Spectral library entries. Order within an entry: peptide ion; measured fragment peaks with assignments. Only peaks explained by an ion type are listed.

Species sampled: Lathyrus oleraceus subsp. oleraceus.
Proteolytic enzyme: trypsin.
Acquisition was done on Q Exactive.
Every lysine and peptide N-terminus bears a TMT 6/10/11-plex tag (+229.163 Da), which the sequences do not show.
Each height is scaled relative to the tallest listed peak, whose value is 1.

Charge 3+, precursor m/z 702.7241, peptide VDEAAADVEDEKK
230.17; 1.00 = cleaved tag,
301.24; 0.10 = a1,
329.24; 0.08 = b1,
376.28; 0.30 = y1,
444.27; 0.19 = b2,
545.31; 0.05 = a3,
573.31; 0.27 = b3,
644.34; 0.06 = b4,
715.38; 0.10 = b5,
862.57; 0.23 = y3,
901.45; 0.22 = b7,
1205.72; 0.12 = y6,
1244.59; 0.04 = b10,
2106.16; 0.22 = parent
Confidence: 99%

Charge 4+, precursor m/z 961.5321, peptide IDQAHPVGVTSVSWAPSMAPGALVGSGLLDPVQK
110.07; 0.10 = imm(H),
155.08; 0.11 = int(PG),
159.09; 0.10 = imm(W),
185.09; 0.09 = int(PS),
226.12; 0.30 = int(APG),
230.17; 0.21 = cleaved tag,
316.13; 0.09 = int(PSM),
339.20; 0.15 = int(PGAL),
376.28; 0.20 = y1,
387.17; 0.08 = int(APSM),
458.28; 0.11 = b2,
504.33; 0.25 = y2,
657.38; 0.18 = b4,
700.45; 1.00 = y4,
766.44; 0.19 = a5,
794.43; 0.56 = b5,
815.48; 0.23 = y5,
928.57; 0.08 = y6,
990.56; 0.19 = b7,
1047.58; 0.23 = b8,
1118.65; 0.12 = a9,
1146.65; 0.31 = b9,
1229.68; 0.14 = b10-H2O,
1242.73; 0.08 = y10,
1247.69; 0.11 = b10,
1298.71; 0.20 = y24^2,
1316.72; 0.27 = b11-H2O,
1334.73; 0.16 = b11,
1415.78; 0.32 = b12-H2O,
1433.81; 0.10 = b12,
1502.82; 0.52 = b13-H2O,
1520.83; 0.27 = b13,
1688.89; 0.14 = b14-H2O,
1759.93; 0.13 = b15-H2O,
1777.94; 0.30 = b15
Confidence: 99%